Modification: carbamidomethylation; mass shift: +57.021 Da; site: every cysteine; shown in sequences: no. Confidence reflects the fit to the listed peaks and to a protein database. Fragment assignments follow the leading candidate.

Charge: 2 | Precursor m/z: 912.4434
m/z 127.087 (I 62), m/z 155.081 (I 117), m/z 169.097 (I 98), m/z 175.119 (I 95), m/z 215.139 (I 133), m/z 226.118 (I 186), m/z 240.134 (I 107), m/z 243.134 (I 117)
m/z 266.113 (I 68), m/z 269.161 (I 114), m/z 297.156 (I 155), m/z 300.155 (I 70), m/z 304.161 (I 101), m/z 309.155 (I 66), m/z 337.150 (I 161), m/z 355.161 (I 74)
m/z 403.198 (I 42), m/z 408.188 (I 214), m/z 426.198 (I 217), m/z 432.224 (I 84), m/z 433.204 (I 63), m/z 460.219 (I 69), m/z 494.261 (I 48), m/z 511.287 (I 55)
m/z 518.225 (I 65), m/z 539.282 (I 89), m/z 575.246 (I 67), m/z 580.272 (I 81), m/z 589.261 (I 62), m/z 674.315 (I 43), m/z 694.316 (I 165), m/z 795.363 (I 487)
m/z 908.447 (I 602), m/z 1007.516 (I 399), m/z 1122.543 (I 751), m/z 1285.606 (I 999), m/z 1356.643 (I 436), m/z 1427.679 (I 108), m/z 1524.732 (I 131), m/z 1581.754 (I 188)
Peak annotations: 175.119 -> y1 +R; 304.161 -> y2 +E; 433.204 -> y3 +E; 580.272 -> y4 +F; 694.316 -> y5 +N; 795.363 -> y6 +T; 908.447 -> y7 +L; 1007.516 -> y8 +V; 1122.543 -> y9 +D; 1285.606 -> y10 +Y; 1356.643 -> y11 +A; 1427.679 -> y12 +A; 1524.732 -> y13 +P; 1581.754 -> y14 +G; 243.134 -> b2 +IE; 300.155 -> b3 +G; 539.282 -> b6 +PAA; 215.139 -> a2; 511.287 -> a6; 127.087 -> internal GP-28; 155.081 -> internal GP; 169.097 -> internal PA; 226.118 -> internal GPA; 240.134 -> internal PAA; 297.156 -> internal GPAA; 355.161 -> internal EGPA; 403.198 -> internal PAAY; 518.225 -> internal PAAYD
Top candidate: IEGPAAYDVLTNFEER (0.99)
Mods: none
Molecular formula: C81H122N20O28
Mass error: -0.8 ppm
Intensity explained: 83%
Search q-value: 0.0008

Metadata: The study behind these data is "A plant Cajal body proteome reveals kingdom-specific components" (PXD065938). organism=Nicotiana benthamiana. Recorded for this sample: material: leaf; extract: streptavidin-enriched biotinylated proteins; treatment: biotin labelling; method: Q Exactive HF, top7; pooled peak list. Digest: trypsin. Multiply charged fragments may be listed at their singly charged m/z, since the data were charge-deconvoluted.